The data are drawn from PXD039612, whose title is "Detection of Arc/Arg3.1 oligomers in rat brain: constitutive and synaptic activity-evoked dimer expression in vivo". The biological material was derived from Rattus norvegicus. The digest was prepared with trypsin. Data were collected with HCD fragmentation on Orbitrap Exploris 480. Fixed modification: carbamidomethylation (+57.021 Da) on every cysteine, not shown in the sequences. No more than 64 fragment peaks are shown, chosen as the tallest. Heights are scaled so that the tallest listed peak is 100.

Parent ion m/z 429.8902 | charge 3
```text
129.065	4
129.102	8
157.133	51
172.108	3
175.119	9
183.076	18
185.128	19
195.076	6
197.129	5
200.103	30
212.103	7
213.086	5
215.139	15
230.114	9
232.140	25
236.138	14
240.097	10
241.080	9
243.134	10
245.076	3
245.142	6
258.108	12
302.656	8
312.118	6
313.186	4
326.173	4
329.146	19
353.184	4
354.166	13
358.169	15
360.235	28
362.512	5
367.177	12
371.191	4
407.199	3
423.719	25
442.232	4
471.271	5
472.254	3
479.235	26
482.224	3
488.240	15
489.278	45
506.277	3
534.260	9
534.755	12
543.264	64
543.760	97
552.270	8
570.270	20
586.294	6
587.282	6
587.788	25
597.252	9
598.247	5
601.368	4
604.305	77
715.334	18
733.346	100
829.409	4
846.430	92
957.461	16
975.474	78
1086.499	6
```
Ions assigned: 175.12 = y(1) +R | 232.14 = y(2) +G | 360.24 = y(3) +K | 489.28 = y(4) +E | 245.14 = y(4)^2 | 604.31 = y(5) +D | 302.66 = y(5)^2 | 733.35 = y(6) +E | 367.18 = y(6)^2 | 846.43 = y(7) +L | 423.72 = y(7)^2 | 975.47 = y(8) +E | 488.24 = y(8)^2 | 552.27 = y(9)^2 +Q | 587.79 = y(10)^2 +A | 185.13 = b(2) +LA | 313.19 = b(3) +Q | 442.23 = b(4) +E | 172.11 = y(3)-17^2 | 471.27 = y(4)-18 | 472.25 = y(4)-17 | 236.14 = y(4)-18^2 | 586.29 = y(5)-18 | 587.28 = y(5)-17 | 715.33 = y(6)-18 | 358.17 = y(6)-18^2 | 829.41 = y(7)-17 | 957.46 = y(8)-18 | 479.24 = y(8)-18^2 | 1086.50 = y(9)-17 | 543.26 = y(9)-18^2 | 543.76 = y(9)-17^2 | 157.13 = a(2) | 200.10 = internal AQ | 215.14 = internal EL-28 | 230.11 = internal QE-28 | 240.10 = internal QE-18 | 243.13 = internal EL | 245.08 = internal ED | 258.11 = internal QE | 329.15 = internal AQE | 353.18 = internal QEL-18 | 371.19 = internal QEL
Peptide: LAQELEDEKGR - 0.99
Chemical formula: C53H90N16O21; Matched intensity: 87%; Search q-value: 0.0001; From protein: Phosphoacetylglucosamine mutase (Pgm3, A6I1U8)